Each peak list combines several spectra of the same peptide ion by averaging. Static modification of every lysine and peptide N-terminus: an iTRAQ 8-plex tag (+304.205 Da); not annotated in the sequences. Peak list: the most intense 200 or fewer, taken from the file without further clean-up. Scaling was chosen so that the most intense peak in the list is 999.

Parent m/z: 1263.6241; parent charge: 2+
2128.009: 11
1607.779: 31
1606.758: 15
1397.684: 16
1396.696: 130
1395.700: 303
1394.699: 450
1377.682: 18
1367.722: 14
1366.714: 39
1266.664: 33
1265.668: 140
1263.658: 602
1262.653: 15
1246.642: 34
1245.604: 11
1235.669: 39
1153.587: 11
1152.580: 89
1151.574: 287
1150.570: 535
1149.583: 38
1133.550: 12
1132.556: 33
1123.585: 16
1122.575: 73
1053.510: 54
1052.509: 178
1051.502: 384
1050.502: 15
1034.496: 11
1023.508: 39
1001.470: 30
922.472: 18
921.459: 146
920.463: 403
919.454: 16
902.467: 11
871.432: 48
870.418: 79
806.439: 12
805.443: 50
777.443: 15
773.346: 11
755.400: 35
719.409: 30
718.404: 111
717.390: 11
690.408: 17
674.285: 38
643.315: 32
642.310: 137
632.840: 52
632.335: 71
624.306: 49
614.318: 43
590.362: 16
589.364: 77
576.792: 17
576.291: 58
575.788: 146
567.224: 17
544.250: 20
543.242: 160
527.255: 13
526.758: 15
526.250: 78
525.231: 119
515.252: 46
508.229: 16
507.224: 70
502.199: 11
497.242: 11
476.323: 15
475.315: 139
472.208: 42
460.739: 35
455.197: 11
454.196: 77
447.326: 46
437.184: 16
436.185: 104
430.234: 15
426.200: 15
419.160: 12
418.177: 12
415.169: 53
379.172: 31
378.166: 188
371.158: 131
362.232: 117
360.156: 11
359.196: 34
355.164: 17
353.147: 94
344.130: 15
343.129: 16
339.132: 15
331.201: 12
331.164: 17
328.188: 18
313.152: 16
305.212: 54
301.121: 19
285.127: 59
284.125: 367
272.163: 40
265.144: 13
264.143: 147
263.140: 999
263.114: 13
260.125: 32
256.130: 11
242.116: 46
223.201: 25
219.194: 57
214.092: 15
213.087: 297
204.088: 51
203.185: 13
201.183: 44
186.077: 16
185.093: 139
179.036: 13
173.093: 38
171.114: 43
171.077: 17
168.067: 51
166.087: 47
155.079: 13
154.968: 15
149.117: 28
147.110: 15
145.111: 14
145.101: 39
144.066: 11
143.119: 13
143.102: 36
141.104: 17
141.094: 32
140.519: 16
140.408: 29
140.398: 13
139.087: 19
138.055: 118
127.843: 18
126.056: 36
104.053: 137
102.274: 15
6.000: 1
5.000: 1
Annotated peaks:
y1 +F: 166.087
y2 +P: 263.140
y3 +D: 378.166
y11: 1132.556
b1 +G: 362.232
b2 +I: 475.315
b3 +N: 589.364
b4 +E: 718.404
b5 +S: 805.443
b6 +D: 920.463
b7 +M: 1051.502
b8 +V: 1150.570
b10 +LM: 1394.699
b12 +PD: 1606.758
y3-H2O: 360.156
b9-NH3: 1246.642
b10-NH3: 1377.682
a2: 447.326
a4: 690.408
a5: 777.443
a7: 1023.508
a8: 1122.575
a10: 1366.714
internal AV-CO: 143.119
internal TA-H2O: 155.079
internal AV: 171.114
internal TA: 173.093
internal PD-CO: 185.093
internal PD: 213.087
internal AST-H2O: 242.116
internal AST: 260.125
internal TAV: 272.163
internal PDA: 284.125
internal VID: 328.188
internal ASTA: 331.164
internal MPD: 344.130
internal STAV: 359.196
internal PDAS: 371.158
internal MPDA: 415.169
internal PDAST: 472.208
internal PDASTA: 543.242
immonium M: 104.053
cleaved tag: 305.212
internal PD iso1: 214.092
y2 iso1: 264.143
y2 iso2: 265.144
internal PDA iso1: 285.127
y3 iso1: 379.172
b2 iso1: 476.323
internal PDASTA iso1: 544.250
b3 iso1: 590.362
b4 iso1: 719.409
b5 iso1: 806.439
b6 iso1: 921.459
b6 iso2: 922.472
b7 iso1: 1052.509
b7 iso2: 1053.510
a8 iso1: 1123.585
y11 iso1: 1133.550
b8 iso1: 1151.574
b8 iso2: 1152.580
b8 iso3: 1153.587
a10 iso1: 1367.722
b10 iso1: 1395.700
b10 iso2: 1396.696
b10 iso3: 1397.684
Suggested sequence: GINESDMVLMPDASTAVIDPF
Reliability: 99%
Mods: only the fixed ones
Chemical formula: C103[13C]7H176N25[15N]O37S2
Calculated monoisotopic mass: 2525.2336 Da
Explained intensity: 67%
Cleavages seen: 13 of 20
Organism: Escherichia coli
Residues the ladder does not order: L9-M10, P11-D12, A13-I18

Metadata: This sample is of Escherichia coli origin. Fragmentation method: HCD.